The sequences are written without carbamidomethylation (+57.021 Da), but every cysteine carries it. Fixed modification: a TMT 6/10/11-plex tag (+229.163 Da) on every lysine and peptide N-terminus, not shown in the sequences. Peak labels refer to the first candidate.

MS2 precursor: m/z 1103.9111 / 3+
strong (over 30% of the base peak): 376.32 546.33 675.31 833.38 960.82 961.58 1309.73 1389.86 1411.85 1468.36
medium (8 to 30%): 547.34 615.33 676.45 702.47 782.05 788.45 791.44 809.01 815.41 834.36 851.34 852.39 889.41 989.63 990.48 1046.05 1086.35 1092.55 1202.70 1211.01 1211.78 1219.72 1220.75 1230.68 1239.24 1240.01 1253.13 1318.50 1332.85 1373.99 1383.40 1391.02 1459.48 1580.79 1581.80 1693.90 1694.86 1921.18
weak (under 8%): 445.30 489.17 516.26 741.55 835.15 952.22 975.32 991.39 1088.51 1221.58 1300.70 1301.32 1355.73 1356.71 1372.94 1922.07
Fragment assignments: y1 (376.32), y2 (489.17), y3 (546.33), y4 (675.31), y5 (788.45), y6 (889.41), y7 (990.48), y9 (1219.72), y10 (1332.85), y11 (1389.86), y13²⁺ (809.01), y21²⁺ (1239.24), b4 (516.26), b5 (615.33), b6 (702.47), b7 (833.38), b13²⁺ (741.55), b14 (1580.79), b15 (1693.90), b17²⁺ (960.82), b18²⁺ (989.63), b19²⁺ (1046.05), b22²⁺ (1211.01), b24²⁺ (1318.50), b7-H2O (815.41), b14-H2O²⁺ (782.05), b17-H2O²⁺ (952.22), y3 M+1 (547.34), y4 M+1 (676.45), b7 M+1 (834.36), y7 M+1 (991.39), y9 M+1 (1220.75), y11 M+1 (1391.02), b14 M+1 (1581.80), b15 M+1 (1694.86)
Potential peptides:
#1 SGAAVSMPGM(+15.99)MDTVLNLGLNDTTIEGLK	0.60
#2 SGAAVSMPGMM(+15.99)DTVLNLGLNDTTIEGLK	0.40
These differ only in where the modification sits.
Protein match: Pyruvate, phosphate dikinase (PPDK, A0SNX6) | Residues: 88-115 | Protein's organism: Paratrimastix pyriformis | Precursor neutral mass: 3308.711 Da

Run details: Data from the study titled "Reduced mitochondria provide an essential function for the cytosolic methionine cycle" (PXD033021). Organism: Paratrimastix pyriformis. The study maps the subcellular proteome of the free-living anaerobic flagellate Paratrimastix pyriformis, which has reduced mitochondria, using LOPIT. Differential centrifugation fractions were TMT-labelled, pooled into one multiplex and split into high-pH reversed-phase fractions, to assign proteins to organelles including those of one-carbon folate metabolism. Recorded for this sample: material: cells; tmt channels: differential centrifugation subcellular fractions (LOPIT). The protein sample was treated with trypsin for digestion. Peptides were fragmented with CID and the spectra were recorded on Orbitrap Fusion. The fragment scans are low resolution (about ±0.5 m/z).